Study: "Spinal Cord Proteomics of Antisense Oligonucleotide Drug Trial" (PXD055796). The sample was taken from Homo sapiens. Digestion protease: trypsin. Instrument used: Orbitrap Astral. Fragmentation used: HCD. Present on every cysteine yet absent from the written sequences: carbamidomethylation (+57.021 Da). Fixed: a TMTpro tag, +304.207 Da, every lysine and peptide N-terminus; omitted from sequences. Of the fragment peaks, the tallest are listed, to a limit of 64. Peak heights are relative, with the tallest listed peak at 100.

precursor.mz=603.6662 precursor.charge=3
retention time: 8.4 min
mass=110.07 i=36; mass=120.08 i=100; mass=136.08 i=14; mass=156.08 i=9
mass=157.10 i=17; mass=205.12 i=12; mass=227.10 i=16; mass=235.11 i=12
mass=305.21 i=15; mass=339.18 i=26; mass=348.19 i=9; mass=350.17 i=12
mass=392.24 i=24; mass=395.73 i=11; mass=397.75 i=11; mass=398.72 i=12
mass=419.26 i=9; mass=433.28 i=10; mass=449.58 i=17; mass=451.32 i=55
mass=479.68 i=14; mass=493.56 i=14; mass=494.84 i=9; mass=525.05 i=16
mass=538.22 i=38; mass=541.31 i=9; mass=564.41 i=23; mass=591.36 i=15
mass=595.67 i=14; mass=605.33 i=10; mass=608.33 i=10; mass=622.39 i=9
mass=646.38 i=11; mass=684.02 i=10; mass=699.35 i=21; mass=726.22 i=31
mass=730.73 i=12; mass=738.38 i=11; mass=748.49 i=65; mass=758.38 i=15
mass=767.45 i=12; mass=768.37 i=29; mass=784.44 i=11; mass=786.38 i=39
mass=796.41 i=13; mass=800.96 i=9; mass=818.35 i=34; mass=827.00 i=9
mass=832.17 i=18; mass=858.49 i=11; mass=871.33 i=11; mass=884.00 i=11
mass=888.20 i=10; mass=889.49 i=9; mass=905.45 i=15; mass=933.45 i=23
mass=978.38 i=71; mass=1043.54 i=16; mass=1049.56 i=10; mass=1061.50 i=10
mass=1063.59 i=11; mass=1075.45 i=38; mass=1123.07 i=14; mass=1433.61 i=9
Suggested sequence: SFCSFQPSLK (confidence 99%)
Precursor error: -1.1 ppm
Backbone bonds with an ion: 7 of 9
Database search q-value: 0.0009
Neutral mass: 1807.977 Da
Annotation: 120.08: F immonium; 748.49: y4; 451.32: y1; 786.38: b4; 768.37: b4-H2O; 392.24: b1; 564.41: y2; 933.45: b5; 699.35: b3; 905.45: a5; 758.38: a4; 305.21: cleaved tag; 1061.50: b6